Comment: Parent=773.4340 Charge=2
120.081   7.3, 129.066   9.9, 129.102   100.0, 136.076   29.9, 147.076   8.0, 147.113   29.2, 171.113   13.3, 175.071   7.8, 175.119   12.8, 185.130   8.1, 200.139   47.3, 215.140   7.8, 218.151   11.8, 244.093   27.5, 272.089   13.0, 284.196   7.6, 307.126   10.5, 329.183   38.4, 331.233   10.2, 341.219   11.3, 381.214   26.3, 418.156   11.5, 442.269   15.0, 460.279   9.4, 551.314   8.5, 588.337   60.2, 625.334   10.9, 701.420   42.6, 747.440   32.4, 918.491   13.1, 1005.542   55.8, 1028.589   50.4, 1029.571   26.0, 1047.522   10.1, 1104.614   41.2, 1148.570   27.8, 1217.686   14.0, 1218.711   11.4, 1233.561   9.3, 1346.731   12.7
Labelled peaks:
* 120.081 = imm F
* 129.102 = y1-H2O
* 147.113 = y1
* 200.139 = b2
* 329.183 = b3
* 381.214 = y3
* 442.269 = b4
* 551.314 = y5
* 747.440 = y7
* 918.491 = y9
* 1005.542 = y10
* 1104.614 = y11
* 1217.686 = y12
* 1346.731 = y13
Putative peptide: AKEIVSGNPVAVFSK
Confidence in the match: 99%
PTMs: none | Error: -1.8 ppm | Share of listed intensity explained: 49% | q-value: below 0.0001 | Precursor neutral mass: 1544.853 Da
Further peaks fit a co-eluting peptide: SSDQVNNVIGAELAK, 2+, precursor 772.90. Ions: b2 175.071, y2 218.151, y3 331.233, b4 418.156, y4 460.279, y6 588.337, y7 701.420

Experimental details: The analysed material came from Solanum lycopersicum. Sample conditions: strain: Micro-Tom; material: stamens from 10 mm floral buds. Digestion of the proteins employed trypsin. Data acquired on Q Exactive.